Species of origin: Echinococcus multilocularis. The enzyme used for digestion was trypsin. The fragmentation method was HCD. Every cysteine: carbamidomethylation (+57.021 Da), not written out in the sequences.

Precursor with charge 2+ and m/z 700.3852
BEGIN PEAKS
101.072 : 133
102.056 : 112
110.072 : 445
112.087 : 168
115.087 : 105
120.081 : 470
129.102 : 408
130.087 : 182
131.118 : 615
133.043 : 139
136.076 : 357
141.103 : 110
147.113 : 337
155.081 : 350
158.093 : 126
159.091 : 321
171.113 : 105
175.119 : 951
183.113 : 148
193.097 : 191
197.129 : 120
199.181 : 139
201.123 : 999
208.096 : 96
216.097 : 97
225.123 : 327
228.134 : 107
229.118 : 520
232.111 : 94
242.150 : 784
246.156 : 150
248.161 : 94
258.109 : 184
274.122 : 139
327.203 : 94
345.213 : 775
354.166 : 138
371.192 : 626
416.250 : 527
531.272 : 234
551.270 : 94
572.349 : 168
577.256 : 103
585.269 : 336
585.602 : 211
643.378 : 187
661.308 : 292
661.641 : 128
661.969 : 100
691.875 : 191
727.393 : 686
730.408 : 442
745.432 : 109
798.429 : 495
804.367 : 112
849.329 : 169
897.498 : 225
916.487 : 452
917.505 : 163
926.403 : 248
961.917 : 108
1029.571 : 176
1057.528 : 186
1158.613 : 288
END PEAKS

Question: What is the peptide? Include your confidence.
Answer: LQELWSAGVAPTK
Posterior probability: 0.99

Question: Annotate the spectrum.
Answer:
147.11  y1
248.16  y2
345.21  y3
416.25  y4
643.38  y7
730.41  y8
916.49  y9
1029.57  y10
1158.61  y11
242.15  b2
371.19  b3
129.10  y1-H2O
130.09  y1-NH3
327.20  y3-H2O
225.12  b2-NH3
354.17  b3-NH3
691.88  parent-NH3^2+
216.10  SAG internal
228.13  AGV internal
101.07  imm Q
102.06  imm E
159.09  imm W

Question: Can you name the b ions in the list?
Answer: b2 and b3.